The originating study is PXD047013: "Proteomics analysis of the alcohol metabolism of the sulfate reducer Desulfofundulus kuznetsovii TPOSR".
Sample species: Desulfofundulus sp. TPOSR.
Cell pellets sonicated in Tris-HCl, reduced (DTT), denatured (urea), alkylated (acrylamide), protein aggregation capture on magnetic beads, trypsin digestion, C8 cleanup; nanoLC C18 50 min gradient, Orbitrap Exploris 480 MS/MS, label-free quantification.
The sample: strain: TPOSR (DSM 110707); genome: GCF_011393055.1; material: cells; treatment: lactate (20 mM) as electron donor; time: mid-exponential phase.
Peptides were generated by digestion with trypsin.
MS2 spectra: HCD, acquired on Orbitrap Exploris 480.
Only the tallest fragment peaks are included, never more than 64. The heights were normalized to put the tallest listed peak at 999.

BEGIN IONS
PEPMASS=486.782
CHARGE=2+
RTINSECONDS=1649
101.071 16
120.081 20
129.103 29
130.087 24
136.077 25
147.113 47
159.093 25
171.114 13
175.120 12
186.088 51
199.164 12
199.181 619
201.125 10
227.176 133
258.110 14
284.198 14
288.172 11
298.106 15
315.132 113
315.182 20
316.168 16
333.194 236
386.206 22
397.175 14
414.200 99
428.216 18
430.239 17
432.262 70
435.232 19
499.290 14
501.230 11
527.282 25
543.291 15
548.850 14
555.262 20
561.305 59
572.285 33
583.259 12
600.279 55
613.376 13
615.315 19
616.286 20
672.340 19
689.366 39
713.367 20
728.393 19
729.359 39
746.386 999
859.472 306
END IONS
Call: LLGQEVWK - leaning; ILGQEVWK - doubtful
Measured neutral mass: 971.549 Da
Peak annotations under the best match: y6 = 746.39, a2 = 199.18, y7 = 859.47, y2 = 333.19, b2 = 227.18, internal GQE = 315.13, internal GQEV = 414.20, y3 = 432.26, y4 = 561.31, internal GQ = 186.09, y1 = 147.11, y5 = 689.37, y6-NH3 = 729.36, y1-H2O = 129.10, Imm-W = 159.09, y1-NH3 = 130.09, y2-H2O = 315.18, y5-NH3 = 672.34, internal LGQE = 428.22, y7++ = 430.24, y2-NH3 = 316.17, Imm-Q = 101.07, y4-H2O = 543.29, b3 = 284.20, internal QE = 258.11, internal LG = 171.11